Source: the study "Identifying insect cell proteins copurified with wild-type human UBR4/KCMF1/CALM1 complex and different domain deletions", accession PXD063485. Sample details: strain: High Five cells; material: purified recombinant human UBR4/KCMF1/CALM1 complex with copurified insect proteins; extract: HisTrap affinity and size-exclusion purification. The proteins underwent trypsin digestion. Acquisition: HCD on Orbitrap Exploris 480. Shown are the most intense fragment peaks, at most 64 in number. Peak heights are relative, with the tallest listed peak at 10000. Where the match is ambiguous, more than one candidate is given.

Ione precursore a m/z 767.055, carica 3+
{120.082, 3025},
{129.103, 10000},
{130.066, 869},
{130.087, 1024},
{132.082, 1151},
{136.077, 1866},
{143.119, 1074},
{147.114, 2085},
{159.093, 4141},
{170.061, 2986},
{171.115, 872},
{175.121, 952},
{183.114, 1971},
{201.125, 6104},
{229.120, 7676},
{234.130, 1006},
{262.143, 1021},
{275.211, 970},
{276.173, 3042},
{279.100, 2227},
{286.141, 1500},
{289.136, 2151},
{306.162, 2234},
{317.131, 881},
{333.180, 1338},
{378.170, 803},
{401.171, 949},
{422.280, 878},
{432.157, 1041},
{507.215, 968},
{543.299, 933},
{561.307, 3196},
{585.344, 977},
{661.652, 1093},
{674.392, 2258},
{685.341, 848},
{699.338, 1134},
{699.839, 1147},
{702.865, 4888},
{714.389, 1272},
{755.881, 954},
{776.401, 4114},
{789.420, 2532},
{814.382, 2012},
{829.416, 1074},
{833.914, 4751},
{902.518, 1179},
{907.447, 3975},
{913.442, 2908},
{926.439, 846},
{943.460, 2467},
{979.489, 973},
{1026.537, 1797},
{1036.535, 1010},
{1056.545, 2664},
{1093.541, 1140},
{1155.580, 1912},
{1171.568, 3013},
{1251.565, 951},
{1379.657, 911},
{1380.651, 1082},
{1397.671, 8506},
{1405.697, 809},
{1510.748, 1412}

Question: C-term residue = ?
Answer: K = lysine.

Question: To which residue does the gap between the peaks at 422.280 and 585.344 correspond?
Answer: A gap of 163.064 fits tyrosine (Y), residue mass 163.063.

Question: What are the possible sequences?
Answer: IDLGDFKLPEN[Deamidated]LNDEYFKK [very strong]

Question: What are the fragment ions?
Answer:
147.114,y1
275.211,y2
422.280,y3
585.344,y4
714.389,y5
829.416,y6
943.460,y7
1056.545,y8
1171.568,y9
1397.671,y11
699.338,y11^2
1510.748,y12
755.881,y12^2
979.489,y16^2
1093.541,y18^2
229.120,b2
789.420,b7
129.103,y1-H2O
130.087,y1-NH3
926.439,y7-NH3
1379.657,y11-H2O
1380.651,y11-NH3
201.125,a2
286.141,int. DLG
401.171,int. DLGD
120.082,Imm-F
136.077,Imm-Y
699.839,y11^2 M+1

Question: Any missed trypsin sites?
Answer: 2 skipped, after K7 and K18.

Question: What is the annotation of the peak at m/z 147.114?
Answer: Peak m/z 147.114 -> y1: the last residue (K), charge 1+.

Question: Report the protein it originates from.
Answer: Large ribosomal subunit protein eL6 (LOC113503104, A0A7E5WJ27), residues 178 to 196.

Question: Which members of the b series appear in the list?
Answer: b2 and b7.